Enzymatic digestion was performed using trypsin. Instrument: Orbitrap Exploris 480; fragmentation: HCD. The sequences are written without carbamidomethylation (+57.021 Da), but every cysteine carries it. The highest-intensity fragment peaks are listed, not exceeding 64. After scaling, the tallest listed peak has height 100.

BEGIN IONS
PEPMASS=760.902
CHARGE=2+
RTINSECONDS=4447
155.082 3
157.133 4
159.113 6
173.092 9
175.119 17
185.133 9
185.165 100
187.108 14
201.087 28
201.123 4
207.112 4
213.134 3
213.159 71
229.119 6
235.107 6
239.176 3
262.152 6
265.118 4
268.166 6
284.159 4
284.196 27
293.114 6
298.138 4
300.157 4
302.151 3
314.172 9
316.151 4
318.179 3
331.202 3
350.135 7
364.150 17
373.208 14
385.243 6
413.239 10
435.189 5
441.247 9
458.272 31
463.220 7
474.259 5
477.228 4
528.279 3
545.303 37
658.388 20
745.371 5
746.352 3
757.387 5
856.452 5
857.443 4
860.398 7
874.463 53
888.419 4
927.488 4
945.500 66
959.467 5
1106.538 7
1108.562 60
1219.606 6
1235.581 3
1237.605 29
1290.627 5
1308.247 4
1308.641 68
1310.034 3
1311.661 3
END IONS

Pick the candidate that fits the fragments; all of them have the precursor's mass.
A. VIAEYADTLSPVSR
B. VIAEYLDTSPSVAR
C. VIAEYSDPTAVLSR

A, which is VIAEYADTLSPVSR. The b and y ions that match come to 13 for A, 8 for B and 9 for C.

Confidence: 99%
Annotation:
mz,ion
185.165,a(2)
213.159,b(2)
1308.641,y(12)
945.500,y(9)
1108.562,y(10)
874.463,y(8)
545.303,y(5)
458.272,y(4)
1237.605,y(11)
201.087,int AE
284.196,b(3)
658.388,y(6)
364.150,int AEY
175.119,y(1)
413.239,b(4)
441.247,y(4)-NH3
173.092,int AE-CO
314.172,int IAE
350.135,int YAD
262.152,y(2)
235.107,int YA
293.114,int EY
385.243,a(4)
856.452,y(8)-H2O
435.189,int AEYA
1290.627,y(12)-H2O
265.118,int EY-CO
207.112,int YA-CO
284.159,int SPV
201.123,int LS
927.488,y(9)-H2O
857.443,y(8)-NH3
528.279,y(5)-NH3
Looks chimeric with: VSVEFVDGDVTPEK, charge 2, m/z 760.88; its peaks: b(2) 187.108, y(3) 373.208, y(4) 474.259, y(7) 745.371, y(8) 860.398, y(9) 959.467, y(10) 1106.538, y(11) 1235.581